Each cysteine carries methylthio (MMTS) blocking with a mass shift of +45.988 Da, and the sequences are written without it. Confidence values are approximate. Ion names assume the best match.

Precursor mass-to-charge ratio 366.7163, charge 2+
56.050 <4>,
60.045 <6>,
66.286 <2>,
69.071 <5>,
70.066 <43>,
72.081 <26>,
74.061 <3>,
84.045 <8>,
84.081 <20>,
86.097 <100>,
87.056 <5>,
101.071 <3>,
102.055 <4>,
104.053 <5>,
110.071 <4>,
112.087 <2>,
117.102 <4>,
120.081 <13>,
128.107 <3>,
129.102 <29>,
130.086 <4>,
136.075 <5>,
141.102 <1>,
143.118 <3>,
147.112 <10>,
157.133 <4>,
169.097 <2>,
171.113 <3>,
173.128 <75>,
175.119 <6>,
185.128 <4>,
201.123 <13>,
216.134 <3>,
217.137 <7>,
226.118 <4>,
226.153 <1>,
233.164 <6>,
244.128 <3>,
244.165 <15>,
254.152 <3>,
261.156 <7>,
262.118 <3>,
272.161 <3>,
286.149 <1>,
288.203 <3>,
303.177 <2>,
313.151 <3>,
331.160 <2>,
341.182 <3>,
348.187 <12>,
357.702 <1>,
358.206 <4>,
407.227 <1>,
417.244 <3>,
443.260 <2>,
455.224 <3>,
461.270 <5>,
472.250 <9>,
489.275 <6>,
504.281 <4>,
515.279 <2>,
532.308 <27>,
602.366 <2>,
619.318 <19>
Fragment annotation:
ion	m/z
a1	60.045
imm. K-NH3	84.081
imm. L/I	86.097
imm. N	87.056
y1-H2O	129.102
y1-NH3	130.086
y1	147.112
int. IA-CO	157.133
a2	173.128
int. IA	185.128
b2	201.123
y2-NH3	244.128
a3	244.165
b3-H2O	254.152
y2	261.156
b3	272.161
y3-NH3	331.160
y3	348.187
precursor-NH3 2+	358.206
y4-H2O	443.260
y4	461.270
y5-NH3	515.279
y5	532.308
Sequence: SIALSNK
Assignment confidence: very high
Elemental formula: C31H57N9O11 | Matched intensity: 60% | Bonds covered: 5 of 6 | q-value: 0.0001 | Protein: Low-affinity glucose transporter HXT4 (HXT4, P32467) | Residues: 281-287

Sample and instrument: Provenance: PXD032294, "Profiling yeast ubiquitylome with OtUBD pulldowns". Biological source: Saccharomyces cerevisiae. Conditions of this sample: material: whole cell lysate, affinity pulldown eluate; medium: YPD; time: mid-exponential phase. Protease: trypsin. Recorded on Q Exactive.